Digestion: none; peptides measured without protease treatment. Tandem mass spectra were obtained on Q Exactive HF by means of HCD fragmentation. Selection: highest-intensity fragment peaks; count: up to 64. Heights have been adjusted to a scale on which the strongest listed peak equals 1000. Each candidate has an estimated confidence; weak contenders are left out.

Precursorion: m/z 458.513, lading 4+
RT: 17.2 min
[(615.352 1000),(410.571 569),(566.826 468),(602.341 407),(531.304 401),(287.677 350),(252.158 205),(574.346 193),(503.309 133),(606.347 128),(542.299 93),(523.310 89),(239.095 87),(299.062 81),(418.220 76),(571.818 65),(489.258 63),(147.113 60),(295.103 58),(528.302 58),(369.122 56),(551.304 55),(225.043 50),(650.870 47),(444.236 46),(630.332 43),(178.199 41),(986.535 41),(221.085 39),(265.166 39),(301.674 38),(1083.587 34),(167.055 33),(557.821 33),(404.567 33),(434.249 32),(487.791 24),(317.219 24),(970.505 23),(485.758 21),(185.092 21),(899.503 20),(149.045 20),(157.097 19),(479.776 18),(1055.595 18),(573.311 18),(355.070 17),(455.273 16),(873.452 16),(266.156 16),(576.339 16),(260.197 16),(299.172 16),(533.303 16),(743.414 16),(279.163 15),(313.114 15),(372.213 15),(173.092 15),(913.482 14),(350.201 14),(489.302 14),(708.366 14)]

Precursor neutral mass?
Result 1830.023 Da; calc: (m/z − 1.00728) × 4.

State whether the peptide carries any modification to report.
No, none to report.

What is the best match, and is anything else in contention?
GRFGLAPSANRKSTAGLK
Probability: 0.99

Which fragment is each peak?
147.113: y1
260.197: y2
317.219: y3
489.302: y5
576.339: y6
487.791: y9^2
523.310: y10^2
566.826: y11^2
615.352: y12^2
410.571: y12^3
650.870: y13^2
434.249: y13^3
418.220: b4
531.304: b5
266.156: b5^2
602.341: b6
301.674: b6^2
350.201: b7^2
557.821: y11-H2O^2
606.347: y12-H2O^2
503.309: a5
574.346: a6
157.097: internal-PS-CO
173.092: internal-TA
185.092: internal-PS

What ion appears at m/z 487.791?
The signal at m/z 487.791 is annotated y9^2: the last 9 residues (NRKSTAGLK), charge 2+.

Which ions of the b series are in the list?
b4, b5, b6 and b7.

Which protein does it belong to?
PSI-K (LOC112280125, A0A2K1KU02), residues 70 to 87 (other genes whose proteins hold it: 2).